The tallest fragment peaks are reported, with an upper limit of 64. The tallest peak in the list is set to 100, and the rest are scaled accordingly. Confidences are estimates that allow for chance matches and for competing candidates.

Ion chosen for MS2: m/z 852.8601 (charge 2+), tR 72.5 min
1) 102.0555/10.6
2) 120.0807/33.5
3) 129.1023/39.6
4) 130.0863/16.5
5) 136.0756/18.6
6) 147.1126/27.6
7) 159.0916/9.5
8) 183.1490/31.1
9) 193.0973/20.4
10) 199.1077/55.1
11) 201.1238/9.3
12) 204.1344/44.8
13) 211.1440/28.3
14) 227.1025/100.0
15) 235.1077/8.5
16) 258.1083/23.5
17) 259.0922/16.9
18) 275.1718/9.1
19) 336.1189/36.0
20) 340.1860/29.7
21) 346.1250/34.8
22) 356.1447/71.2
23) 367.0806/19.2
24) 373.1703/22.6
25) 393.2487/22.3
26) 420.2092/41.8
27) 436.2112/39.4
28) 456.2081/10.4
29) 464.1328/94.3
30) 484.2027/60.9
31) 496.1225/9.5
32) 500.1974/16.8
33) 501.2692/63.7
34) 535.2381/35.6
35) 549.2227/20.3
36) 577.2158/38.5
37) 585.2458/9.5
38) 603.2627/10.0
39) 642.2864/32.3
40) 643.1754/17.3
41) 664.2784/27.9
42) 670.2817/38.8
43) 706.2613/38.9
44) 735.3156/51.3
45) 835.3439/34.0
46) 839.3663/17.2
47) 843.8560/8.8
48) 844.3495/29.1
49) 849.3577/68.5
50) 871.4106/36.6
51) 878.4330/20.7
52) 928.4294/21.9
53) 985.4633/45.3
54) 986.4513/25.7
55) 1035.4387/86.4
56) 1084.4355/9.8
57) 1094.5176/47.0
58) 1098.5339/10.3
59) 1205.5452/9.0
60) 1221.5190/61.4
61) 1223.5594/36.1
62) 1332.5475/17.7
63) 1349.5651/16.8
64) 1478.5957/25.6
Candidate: PEEQWWNAEDSEGK (99%)
Theoretical neutral mass: 1703.7063 Da; Backbone bonds with an ion: 11 of 13; Taxon: Homo sapiens; Residues whose order the peaks leave open: P1-E2, S11-E12
Fragment matches: 102.0555 (Imm-E) | 129.1023 (y1-H2O) | 130.0863 (y1-NH3) | 147.1126 (y1) | 159.0916 (Imm-W) | 199.1077 (a2) | 204.1344 (y2) | 227.1025 (b2) | 258.1083 (int. EQ) | 259.0922 (int. EE) | 356.1447 (b3) | 420.2092 (y4) | 456.2081 (a4) | 484.2027 (b4) | 535.2381 (y5) | 642.2864 (a5) | 664.2784 (y6) | 670.2817 (b5) | 735.3156 (y7) | 843.8560 (p-H2O++) | 844.3495 (p-NH3++) | 849.3577 (y8) | 1035.4387 (y9) | 1221.5190 (y10) | 1332.5475 (y11-NH3) | 1349.5651 (y11)

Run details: The sample comes from Homo sapiens. Conditions of this sample: method: Q Exactive, LC-MS/MS. Protein cleavage by trypsin. Peptides were fragmented with HCD.